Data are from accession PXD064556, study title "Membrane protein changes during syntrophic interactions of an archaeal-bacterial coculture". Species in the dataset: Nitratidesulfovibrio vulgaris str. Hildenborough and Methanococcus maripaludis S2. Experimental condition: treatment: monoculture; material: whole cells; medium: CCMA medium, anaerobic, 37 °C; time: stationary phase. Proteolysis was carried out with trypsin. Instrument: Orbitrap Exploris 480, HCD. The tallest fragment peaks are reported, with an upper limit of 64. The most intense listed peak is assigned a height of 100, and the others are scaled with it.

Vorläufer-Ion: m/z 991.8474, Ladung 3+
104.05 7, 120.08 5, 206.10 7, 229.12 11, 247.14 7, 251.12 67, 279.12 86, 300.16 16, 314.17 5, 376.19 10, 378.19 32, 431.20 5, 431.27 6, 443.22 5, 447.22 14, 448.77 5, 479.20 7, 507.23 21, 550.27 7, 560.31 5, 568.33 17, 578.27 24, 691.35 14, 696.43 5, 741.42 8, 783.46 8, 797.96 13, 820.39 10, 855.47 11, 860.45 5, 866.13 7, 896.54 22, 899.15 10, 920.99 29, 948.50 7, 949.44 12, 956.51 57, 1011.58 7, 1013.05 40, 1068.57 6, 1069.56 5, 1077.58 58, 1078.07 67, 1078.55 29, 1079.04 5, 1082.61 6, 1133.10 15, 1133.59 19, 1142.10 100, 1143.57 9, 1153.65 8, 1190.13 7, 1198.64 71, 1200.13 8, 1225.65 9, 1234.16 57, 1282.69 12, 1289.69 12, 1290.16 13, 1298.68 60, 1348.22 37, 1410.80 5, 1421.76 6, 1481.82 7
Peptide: MFVEALEEIAMDIAKEAADLSKHAGRK (99%)
PTMs: none
Molecular formula: C129H213N35O41S2
Calculated monoisotopic mass: 2972.5100 Da
Mass error: +3.5 ppm
Order not fixed by the main ion series: A24-K27
Marked peaks: 104.05: imm M, 120.08: imm F, 229.12: internal VE, 247.14: internal FV, 251.12: a2, 279.12: b2, 300.16: internal VEA, 314.17: internal EAL, 376.19: internal FVE, 378.19: b3, 431.20: internal IAMD, 431.27: y4, 443.22: internal EALE, 447.22: internal FVEA, 448.77: y8^2, 507.23: b4, 550.27: a5, 568.33: y5, 578.27: b5, 691.35: b6, 696.43: y6, 741.42: y14^2, 783.46: y7, 797.96: y15^2, 820.39: b7, 855.47: y16^2, 866.13: y24^3, 896.54: y8, 899.15: y25^3, 920.99: y17^2, 949.44: b8, 956.51: y18^2, 1011.58: y9, 1013.05: y19^2, 1068.57: y20-H2O^2, 1077.58: y20^2, 1082.61: y10, 1133.10: y21-H2O^2, 1133.59: y21-NH3^2, 1142.10: y21^2, 1153.65: y11, 1190.13: y22-NH3^2, 1198.64: y22^2, 1225.65: y23-NH3^2, 1234.16: y23^2, 1282.69: y12, 1289.69: y24-H2O^2, 1290.16: y24-NH3^2, 1298.68: y24^2, 1348.22: y25^2, 1410.80: y13, 1421.76: y26^2, 1481.82: y14